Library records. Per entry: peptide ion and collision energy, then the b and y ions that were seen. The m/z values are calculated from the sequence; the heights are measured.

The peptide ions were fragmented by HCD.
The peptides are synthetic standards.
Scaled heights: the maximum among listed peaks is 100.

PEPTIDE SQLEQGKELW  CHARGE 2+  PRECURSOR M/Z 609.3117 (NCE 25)
m/z:205.097 I:78.0 label:y1
m/z:216.098 I:100.0 label:b2
m/z:318.181 I:14.0 label:y2
m/z:329.182 I:28.0 label:b3
m/z:447.224 I:3.0 label:y3
m/z:450.725 I:5.0 label:b8^2+
m/z:458.225 I:15.0 label:b4
m/z:501.766 I:7.0 label:y8^2+
m/z:507.267 I:7.0 label:b9^2+
m/z:575.319 I:3.0 label:y4
m/z:586.283 I:7.0 label:b5
m/z:632.340 I:30.0 label:y5
m/z:643.305 I:4.0 label:b6
m/z:760.399 I:25.0 label:y6
m/z:771.400 I:4.0 label:b7
m/z:889.441 I:42.0 label:y7
m/z:900.442 I:35.0 label:b8
m/z:1002.525 I:70.0 label:y8
m/z:1013.526 I:85.0 label:b9

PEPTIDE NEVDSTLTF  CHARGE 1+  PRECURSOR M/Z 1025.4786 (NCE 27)
m/z:166.086 I:2.0 label:y1
m/z:244.093 I:100.0 label:b2
m/z:267.134 I:22.0 label:y2
m/z:343.161 I:91.0 label:b3
m/z:380.218 I:3.0 label:y3
m/z:458.188 I:91.0 label:b4
m/z:545.220 I:25.0 label:b5
m/z:646.268 I:34.0 label:b6
m/z:683.325 I:4.0 label:y6
m/z:759.352 I:31.0 label:b7
m/z:782.393 I:3.0 label:y7
m/z:860.400 I:29.0 label:b8

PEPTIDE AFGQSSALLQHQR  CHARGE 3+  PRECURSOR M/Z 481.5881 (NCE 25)
m/z:175.119 I:2.0 label:y1
m/z:219.113 I:14.0 label:b2
m/z:276.134 I:3.0 label:b3
m/z:303.178 I:3.0 label:y2
m/z:433.254 I:3.0 label:y7^2+
m/z:440.236 I:6.0 label:y3
m/z:476.770 I:5.0 label:y8^2+
m/z:520.286 I:26.0 label:y9^2+
m/z:568.295 I:8.0 label:y4
m/z:584.315 I:7.0 label:y10^2+
m/z:612.826 I:100.0 label:y11^2+
m/z:681.379 I:7.0 label:y5
m/z:686.360 I:10.0 label:y12^2+
m/z:794.463 I:4.0 label:y6
m/z:865.500 I:2.0 label:y7
m/z:952.532 I:2.0 label:y8
m/z:1039.564 I:5.0 label:y9

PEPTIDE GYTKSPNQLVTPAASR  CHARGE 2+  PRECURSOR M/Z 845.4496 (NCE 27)
m/z:175.119 I:4.0 label:y1
m/z:221.092 I:10.0 label:b2
m/z:262.151 I:5.0 label:y2
m/z:322.140 I:14.0 label:b3
m/z:333.188 I:5.0 label:y3
m/z:450.235 I:8.0 label:b4
m/z:501.278 I:28.0 label:y5
m/z:537.267 I:33.0 label:b5
m/z:577.320 I:4.0 label:y11^2+
m/z:602.326 I:26.0 label:y6
m/z:620.836 I:5.0 label:y12^2+
m/z:684.883 I:16.0 label:y13^2+
m/z:701.394 I:17.0 label:y7
m/z:735.407 I:18.0 label:y14^2+
m/z:814.478 I:12.0 label:y8
m/z:816.939 I:3.0 label:y15^2+
m/z:876.421 I:4.0 label:b8
m/z:942.537 I:6.0 label:y9
m/z:989.505 I:2.0 label:b9
m/z:1056.580 I:5.0 label:y10
m/z:1088.573 I:9.0 label:b10
m/z:1153.632 I:100.0 label:y11
m/z:1189.621 I:7.0 label:b11
m/z:1240.664 I:57.0 label:y12
m/z:1368.759 I:4.0 label:y13

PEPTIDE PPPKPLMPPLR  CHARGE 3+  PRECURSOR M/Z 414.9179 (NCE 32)
m/z:175.119 I:19.0 label:y1
m/z:195.113 I:9.0 label:b2
m/z:241.658 I:23.0 label:y4^2+
m/z:259.160 I:3.0 label:b5^2+
m/z:288.203 I:2.0 label:y2
m/z:315.702 I:5.0 label:b6^2+
m/z:381.223 I:2.0 label:b7^2+
m/z:385.256 I:30.0 label:y3
m/z:412.247 I:5.0 label:y7^2+
m/z:420.261 I:9.0 label:b4
m/z:476.294 I:4.0 label:y8^2+
m/z:482.309 I:100.0 label:y4
m/z:524.820 I:3.0 label:y9^2+
m/z:573.347 I:24.0 label:y10^2+
m/z:613.349 I:21.0 label:y5
m/z:630.397 I:3.0 label:b6
m/z:726.433 I:6.0 label:y6
m/z:761.438 I:2.0 label:b7
m/z:823.486 I:33.0 label:y7
m/z:951.581 I:3.0 label:y8
m/z:1048.634 I:4.0 label:y9

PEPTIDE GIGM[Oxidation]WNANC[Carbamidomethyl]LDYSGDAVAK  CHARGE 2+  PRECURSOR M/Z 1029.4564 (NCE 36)
m/z:147.113 I:52.0 label:y1
m/z:171.113 I:43.0 label:b2
m/z:218.150 I:99.0 label:y2
m/z:228.134 I:100.0 label:b3
m/z:317.218 I:35.0 label:y3
m/z:375.170 I:31.0 label:b4
m/z:388.255 I:64.0 label:y4
m/z:503.282 I:23.0 label:y5
m/z:560.304 I:53.0 label:y6
m/z:561.249 I:9.0 label:b5
m/z:647.336 I:70.0 label:y7
m/z:810.399 I:76.0 label:y8
m/z:925.426 I:51.0 label:y9
m/z:1038.510 I:36.0 label:y10
m/z:1198.541 I:33.0 label:y11
m/z:1312.584 I:43.0 label:y12
m/z:1383.621 I:12.0 label:y13
m/z:1497.664 I:11.0 label:y14

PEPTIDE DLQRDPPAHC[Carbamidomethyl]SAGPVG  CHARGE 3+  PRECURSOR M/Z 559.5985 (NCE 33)
m/z:229.118 I:1.0 label:b2
m/z:272.160 I:2.0 label:y3
m/z:513.278 I:1.0 label:b4
m/z:515.757 I:5.0 label:b9^2+
m/z:595.772 I:8.0 label:b10^2+
m/z:628.305 I:21.0 label:b5
m/z:639.288 I:10.0 label:b11^2+
m/z:660.809 I:4.0 label:y13^2+
m/z:674.807 I:9.0 label:b12^2+
m/z:703.318 I:100.0 label:b13^2+
m/z:725.358 I:1.0 label:b6
m/z:893.448 I:3.0 label:b8
m/z:1030.506 I:2.0 label:b9

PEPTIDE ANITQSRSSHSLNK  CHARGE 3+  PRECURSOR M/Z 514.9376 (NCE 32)
m/z:147.113 I:5.0 label:y1
m/z:186.087 I:47.0 label:b2
m/z:261.156 I:12.0 label:y2
m/z:299.171 I:3.0 label:b3
m/z:299.669 I:2.0 label:y5^2+
m/z:374.240 I:4.0 label:y3
m/z:400.219 I:1.0 label:b4
m/z:461.272 I:7.0 label:y4
m/z:464.752 I:1.0 label:y8^2+
m/z:508.268 I:9.0 label:y9^2+
m/z:572.297 I:28.0 label:y10^2+
m/z:585.286 I:2.0 label:b11^2+
m/z:598.331 I:2.0 label:y5
m/z:615.310 I:5.0 label:b6
m/z:622.821 I:100.0 label:y11^2+
m/z:679.363 I:65.0 label:y12^2+
m/z:685.363 I:2.0 label:y6
m/z:698.850 I:1.0 label:b13^2+
m/z:736.384 I:21.0 label:y13^2+
m/z:772.395 I:2.0 label:y7
m/z:1015.528 I:2.0 label:y9

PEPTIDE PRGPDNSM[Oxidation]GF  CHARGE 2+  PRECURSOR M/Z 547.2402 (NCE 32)
m/z:166.086 I:100.0 label:y1
m/z:223.108 I:94.0 label:y2
m/z:254.161 I:38.0 label:b2
m/z:262.135 I:3.0 label:b5^2+
m/z:311.183 I:5.0 label:b3
m/z:319.156 I:13.0 label:b6^2+
m/z:362.672 I:28.0 label:b7^2+
m/z:370.143 I:25.0 label:y3
m/z:436.190 I:24.0 label:b8^2+
m/z:457.175 I:7.0 label:y4
m/z:464.701 I:16.0 label:b9^2+
m/z:523.262 I:93.0 label:b5
m/z:571.218 I:6.0 label:y5
m/z:637.305 I:99.0 label:b6
m/z:724.337 I:82.0 label:b7
m/z:840.319 I:7.0 label:y8
m/z:871.373 I:59.0 label:b8
m/z:928.394 I:36.0 label:b9
m/z:996.420 I:9.0 label:y9

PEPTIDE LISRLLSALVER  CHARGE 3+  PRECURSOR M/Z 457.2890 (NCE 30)
m/z:175.119 I:12.0 label:y1
m/z:227.175 I:6.0 label:b2
m/z:258.661 I:2.0 label:y4^2+
m/z:304.162 I:5.0 label:y2
m/z:403.230 I:18.0 label:y3
m/z:470.309 I:4.0 label:b4
m/z:516.314 I:12.0 label:y4
m/z:572.346 I:100.0 label:y10^2+
m/z:583.393 I:6.0 label:b5
m/z:587.351 I:7.0 label:y5
m/z:628.888 I:37.0 label:y11^2+
m/z:674.383 I:13.0 label:y6
m/z:696.477 I:3.0 label:b6
m/z:783.509 I:3.0 label:b7
m/z:787.467 I:1.0 label:y7
m/z:854.546 I:7.0 label:b8
m/z:900.551 I:2.0 label:y8

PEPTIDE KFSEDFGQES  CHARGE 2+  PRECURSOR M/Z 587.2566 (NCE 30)
m/z:106.050 I:51.3 label:y1
m/z:235.092 I:18.4 label:y2
m/z:276.171 I:15.8 label:b2
m/z:363.151 I:3.9 label:y3
m/z:363.203 I:10.5 label:b3
m/z:377.674 I:5.3 label:b6^2+
m/z:406.185 I:13.2 label:b7^2+
m/z:492.245 I:11.8 label:b4
m/z:534.735 I:10.5 label:b9^2+
m/z:607.272 I:55.3 label:b5
m/z:754.341 I:73.7 label:b6
m/z:811.362 I:48.7 label:b7
m/z:939.421 I:100.0 label:b8
m/z:1068.463 I:15.8 label:b9